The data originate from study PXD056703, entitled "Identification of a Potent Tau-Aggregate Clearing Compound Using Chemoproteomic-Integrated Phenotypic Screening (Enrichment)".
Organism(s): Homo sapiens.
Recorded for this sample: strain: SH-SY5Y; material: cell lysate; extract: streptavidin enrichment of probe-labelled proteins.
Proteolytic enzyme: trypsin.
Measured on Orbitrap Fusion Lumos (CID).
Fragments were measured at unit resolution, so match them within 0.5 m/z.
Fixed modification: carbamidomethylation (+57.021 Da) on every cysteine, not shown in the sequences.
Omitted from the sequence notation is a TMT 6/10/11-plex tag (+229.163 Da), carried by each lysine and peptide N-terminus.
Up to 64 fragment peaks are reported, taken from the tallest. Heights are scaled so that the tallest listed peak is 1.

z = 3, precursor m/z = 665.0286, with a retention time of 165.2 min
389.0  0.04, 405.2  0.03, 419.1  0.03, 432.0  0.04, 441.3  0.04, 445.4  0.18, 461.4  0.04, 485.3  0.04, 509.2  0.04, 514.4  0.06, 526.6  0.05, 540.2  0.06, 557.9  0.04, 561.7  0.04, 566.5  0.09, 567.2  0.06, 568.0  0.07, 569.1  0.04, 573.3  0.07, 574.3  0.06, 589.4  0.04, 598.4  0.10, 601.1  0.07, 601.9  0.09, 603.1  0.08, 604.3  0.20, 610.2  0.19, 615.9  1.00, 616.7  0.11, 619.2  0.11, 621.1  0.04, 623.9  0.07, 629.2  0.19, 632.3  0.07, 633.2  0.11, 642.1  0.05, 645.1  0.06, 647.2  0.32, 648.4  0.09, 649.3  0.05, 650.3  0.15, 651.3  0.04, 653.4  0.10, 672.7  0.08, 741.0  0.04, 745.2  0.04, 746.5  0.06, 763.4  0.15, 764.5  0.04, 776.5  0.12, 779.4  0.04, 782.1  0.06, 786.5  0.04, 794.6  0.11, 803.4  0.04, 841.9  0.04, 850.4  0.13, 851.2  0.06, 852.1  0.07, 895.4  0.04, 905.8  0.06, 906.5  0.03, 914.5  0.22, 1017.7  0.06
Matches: {"TNIAFLQNVLNNQQF": "fairly high, 90%"}
Modified residues: only the fixed ones; Theoretical neutral mass: 1992.0632 Da; Backbone bonds with an ion: 9 of 14; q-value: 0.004; Species: Homo sapiens; Observed mass: 1992.064 Da; Peptide ends: one end was not made by the enzyme
Explained peaks: [(650.3, "y5"), (763.4, "y6"), (445.4, "b2"), (776.5, "b5"), (1017.7, "b7"), (566.5, "b8++"), (615.9, "b9++"), (672.7, "b10++"), (786.5, "b12++"), (850.4, "b13++"), (914.5, "b14++"), (405.2, "y3-NH3"), (632.3, "y5-H2O"), (633.2, "y5-NH3"), (651.3, "y5 M+1"), (764.5, "y6 M+1")]